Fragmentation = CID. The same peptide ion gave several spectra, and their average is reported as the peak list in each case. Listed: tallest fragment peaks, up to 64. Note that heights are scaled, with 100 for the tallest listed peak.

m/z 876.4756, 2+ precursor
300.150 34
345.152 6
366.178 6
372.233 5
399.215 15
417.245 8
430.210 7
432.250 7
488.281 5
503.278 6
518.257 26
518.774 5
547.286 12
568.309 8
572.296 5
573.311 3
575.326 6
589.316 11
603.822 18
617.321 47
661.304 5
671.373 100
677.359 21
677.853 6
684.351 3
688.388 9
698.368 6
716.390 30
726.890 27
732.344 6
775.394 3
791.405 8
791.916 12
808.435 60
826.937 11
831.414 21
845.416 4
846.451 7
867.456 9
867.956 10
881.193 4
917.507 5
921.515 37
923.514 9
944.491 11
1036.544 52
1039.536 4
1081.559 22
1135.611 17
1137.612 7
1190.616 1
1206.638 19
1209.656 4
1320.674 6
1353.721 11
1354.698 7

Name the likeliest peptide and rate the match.
- VAEVFAVDIHPAATVGR: 0.99

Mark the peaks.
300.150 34 b3
345.152 6 none
366.178 6 internal DIH
372.233 5 none
399.215 15 b4
417.245 8 internal VFAV
430.210 7 none
432.250 7 y4
488.281 5 none
503.278 6 y5
518.257 26 none
518.774 5 y10(2+)
547.286 12 none
568.309 8 y11(2+)
572.296 5 none
573.311 3 none
575.326 6 none
589.316 11 none
603.822 18 y12(2+)
617.321 47 b6
661.304 5 none
671.373 100 y7
677.359 21 y13(2+)
677.853 6 y13(2+)+i
684.351 3 none
688.388 9 a7
698.368 6 b7-H2O
716.390 30 b7
726.890 27 y14(2+)
732.344 6 none
775.394 3 none
791.405 8 y15(2+)
791.916 12 y15(2+)+i
808.435 60 y8
826.937 11 y16(2+)
831.414 21 b8
845.416 4 none
846.451 7 none
867.456 9 p-H2O(2+)
867.956 10 p-NH3(2+)
881.193 4 none
917.507 5 none
921.515 37 y9
923.514 9 none
944.491 11 b9
1036.544 52 y10
1039.536 4 none
1081.559 22 b10
1135.611 17 y11
1137.612 7 none
1190.616 1 none
1206.638 19 y12
1209.656 4 none
1320.674 6 b13
1353.721 11 y13
1354.698 7 none

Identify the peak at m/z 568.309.
m/z 568.309 is due to y11(2+), that is, the last 11 residues (VDIHPAATVGR), charge 2+.

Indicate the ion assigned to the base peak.
Ion: y7. m/z: 671.373. Corresponds to the last 7 residues (PAATVGR), charge 1+.